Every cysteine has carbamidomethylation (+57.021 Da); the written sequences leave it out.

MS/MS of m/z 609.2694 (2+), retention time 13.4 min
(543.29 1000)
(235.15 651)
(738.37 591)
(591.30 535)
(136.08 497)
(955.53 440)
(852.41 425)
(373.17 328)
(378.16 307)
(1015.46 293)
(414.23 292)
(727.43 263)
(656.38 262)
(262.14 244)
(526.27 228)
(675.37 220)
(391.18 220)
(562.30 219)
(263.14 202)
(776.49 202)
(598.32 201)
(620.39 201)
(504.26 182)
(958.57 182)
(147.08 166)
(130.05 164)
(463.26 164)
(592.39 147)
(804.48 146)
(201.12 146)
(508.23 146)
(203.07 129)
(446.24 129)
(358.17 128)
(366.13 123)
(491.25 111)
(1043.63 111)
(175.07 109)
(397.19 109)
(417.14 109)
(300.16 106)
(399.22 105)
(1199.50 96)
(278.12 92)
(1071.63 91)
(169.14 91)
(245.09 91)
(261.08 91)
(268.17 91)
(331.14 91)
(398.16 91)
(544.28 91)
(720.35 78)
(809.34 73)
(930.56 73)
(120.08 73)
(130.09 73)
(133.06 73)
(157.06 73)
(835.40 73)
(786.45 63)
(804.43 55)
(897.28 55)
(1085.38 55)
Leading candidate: SDYNFSIEDK
Confidence in the match: very high, 99%
Modifications: none | Molecular formula: C53H76N12O21 | Intensity explained: 33% | Bonds covered: 7 of 9 | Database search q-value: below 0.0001
Peak labels:
120.08	imm(F)
130.09	y1-NH3
136.08	imm(Y)
203.07	b2
262.14	y2
366.13	b3
373.17	y3-H2O
391.18	y3
504.26	y4
508.23	y8 2+
591.30	y5
720.35	y6-H2O
738.37	y6
809.34	b7-H2O
852.41	y7
1015.46	y8

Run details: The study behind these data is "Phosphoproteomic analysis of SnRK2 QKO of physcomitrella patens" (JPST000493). Experimental condition: organism: Physcomitrella patens. Digest: trypsin. Instrument: TripleTOF 5600.